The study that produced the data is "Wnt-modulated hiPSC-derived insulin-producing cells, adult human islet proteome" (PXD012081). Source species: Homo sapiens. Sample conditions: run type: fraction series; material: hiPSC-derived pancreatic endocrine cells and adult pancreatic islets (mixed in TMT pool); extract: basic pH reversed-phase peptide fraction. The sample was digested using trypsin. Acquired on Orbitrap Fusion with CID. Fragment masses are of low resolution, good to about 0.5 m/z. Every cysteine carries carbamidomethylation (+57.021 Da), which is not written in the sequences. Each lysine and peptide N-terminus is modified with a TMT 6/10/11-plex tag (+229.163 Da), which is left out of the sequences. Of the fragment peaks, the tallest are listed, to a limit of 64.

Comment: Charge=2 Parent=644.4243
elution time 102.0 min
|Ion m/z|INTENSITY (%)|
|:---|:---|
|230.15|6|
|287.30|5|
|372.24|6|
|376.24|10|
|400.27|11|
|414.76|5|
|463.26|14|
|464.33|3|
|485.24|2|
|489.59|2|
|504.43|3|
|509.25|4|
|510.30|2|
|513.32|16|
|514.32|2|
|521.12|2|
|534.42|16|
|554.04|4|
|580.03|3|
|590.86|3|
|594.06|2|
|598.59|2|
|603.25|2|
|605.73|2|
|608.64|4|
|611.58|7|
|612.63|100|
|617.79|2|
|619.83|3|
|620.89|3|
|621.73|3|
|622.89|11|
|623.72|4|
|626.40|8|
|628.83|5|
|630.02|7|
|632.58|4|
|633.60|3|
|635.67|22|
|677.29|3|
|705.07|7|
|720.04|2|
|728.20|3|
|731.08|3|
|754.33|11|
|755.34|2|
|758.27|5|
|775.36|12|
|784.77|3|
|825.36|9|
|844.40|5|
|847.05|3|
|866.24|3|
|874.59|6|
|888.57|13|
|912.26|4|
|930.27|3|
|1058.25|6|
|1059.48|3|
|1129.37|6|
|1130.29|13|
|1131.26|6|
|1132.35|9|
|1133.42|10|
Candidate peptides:
- GLLQLASK 0.99
Modified residues: only the fixed ones
Theoretical neutral mass: 1286.8328 Da
Intensity explained: 33%
Backbone bonds with an ion: 6 of 7
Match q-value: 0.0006
Protein match: Magnesium transporter NIPA3 (NIPAL1, Q6NVV3)
Species: Homo sapiens
Observed mass: 1286.834 Da
Residues the ladder does not order: Q4-L5
Interpreted peaks: 287.30 = b1, 372.24 = a2, 376.24 = y1, 400.27 = b2, 463.26 = y2, 464.33 = y2 13C, 485.24 = a3, 513.32 = b3, 514.32 = b3 13C, 534.42 = y3, 635.67 = precursor-H2O²⁺, 754.33 = b5, 755.34 = b5 13C, 775.36 = y5, 825.36 = b6, 888.57 = y6